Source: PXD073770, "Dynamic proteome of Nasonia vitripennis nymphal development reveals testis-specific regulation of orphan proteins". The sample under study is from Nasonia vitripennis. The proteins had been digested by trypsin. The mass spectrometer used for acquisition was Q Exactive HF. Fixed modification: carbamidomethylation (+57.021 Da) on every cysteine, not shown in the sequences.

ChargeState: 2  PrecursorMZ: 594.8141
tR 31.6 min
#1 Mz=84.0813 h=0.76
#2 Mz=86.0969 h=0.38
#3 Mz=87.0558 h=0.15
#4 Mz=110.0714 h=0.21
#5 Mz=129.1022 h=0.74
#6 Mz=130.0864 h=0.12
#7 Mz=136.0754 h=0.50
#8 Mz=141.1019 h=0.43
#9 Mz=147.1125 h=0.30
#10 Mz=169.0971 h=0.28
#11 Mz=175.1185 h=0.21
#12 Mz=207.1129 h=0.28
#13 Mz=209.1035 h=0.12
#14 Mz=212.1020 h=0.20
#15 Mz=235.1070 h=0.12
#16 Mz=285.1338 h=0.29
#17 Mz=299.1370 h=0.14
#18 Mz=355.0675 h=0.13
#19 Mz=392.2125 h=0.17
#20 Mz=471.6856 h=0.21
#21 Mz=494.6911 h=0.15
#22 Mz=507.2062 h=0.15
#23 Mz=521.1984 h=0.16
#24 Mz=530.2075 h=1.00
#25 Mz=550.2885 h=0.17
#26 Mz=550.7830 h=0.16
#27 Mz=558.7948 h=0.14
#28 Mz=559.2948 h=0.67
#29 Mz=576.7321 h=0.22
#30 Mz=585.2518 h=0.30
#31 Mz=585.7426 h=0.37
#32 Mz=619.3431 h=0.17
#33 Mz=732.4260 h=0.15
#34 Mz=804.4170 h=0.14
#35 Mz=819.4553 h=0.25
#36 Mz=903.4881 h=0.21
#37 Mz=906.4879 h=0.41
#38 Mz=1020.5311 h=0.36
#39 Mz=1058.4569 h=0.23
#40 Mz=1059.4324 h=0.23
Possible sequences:
1. APNSSLNLTGSK: confident
Chemical formula: C49H85N15O19 | Bond coverage: 8 of 11 | Order not fixed by the main ion series: N7-L8, T9-S11
Ions assigned:
#1 Mz=84.0813 h=0.76 id=imm(K-NH3)
#2 Mz=86.0969 h=0.38 id=imm(L/I)
#3 Mz=87.0558 h=0.15 id=imm(N)
#4 Mz=110.0714 h=0.21 id=?
#5 Mz=129.1022 h=0.74 id=y1-H2O
#6 Mz=130.0864 h=0.12 id=y1-NH3
#7 Mz=136.0754 h=0.50 id=?
#8 Mz=141.1019 h=0.43 id=a2
#9 Mz=147.1125 h=0.30 id=y1
#10 Mz=169.0971 h=0.28 id=b2
#11 Mz=175.1185 h=0.21 id=?
#12 Mz=207.1129 h=0.28 id=?
#13 Mz=209.1035 h=0.12 id=?
#14 Mz=212.1020 h=0.20 id=?
#15 Mz=235.1070 h=0.12 id=?
#16 Mz=285.1338 h=0.29 id=?
#17 Mz=299.1370 h=0.14 id=PNS internal
#18 Mz=355.0675 h=0.13 id=?
#19 Mz=392.2125 h=0.17 id=y4
#20 Mz=471.6856 h=0.21 id=?
#21 Mz=494.6911 h=0.15 id=?
#22 Mz=507.2062 h=0.15 id=?
#23 Mz=521.1984 h=0.16 id=?
#24 Mz=530.2075 h=1.00 id=?
#25 Mz=550.2885 h=0.17 id=y11-H2O 2+
#26 Mz=550.7830 h=0.16 id=y11-NH3 2+
#27 Mz=558.7948 h=0.14 id=?
#28 Mz=559.2948 h=0.67 id=y11 2+
#29 Mz=576.7321 h=0.22 id=?
#30 Mz=585.2518 h=0.30 id=?
#31 Mz=585.7426 h=0.37 id=?
#32 Mz=619.3431 h=0.17 id=y6
#33 Mz=732.4260 h=0.15 id=y7
#34 Mz=804.4170 h=0.14 id=?
#35 Mz=819.4553 h=0.25 id=y8
#36 Mz=903.4881 h=0.21 id=?
#37 Mz=906.4879 h=0.41 id=y9
#38 Mz=1020.5311 h=0.36 id=y10
#39 Mz=1058.4569 h=0.23 id=?
#40 Mz=1059.4324 h=0.23 id=?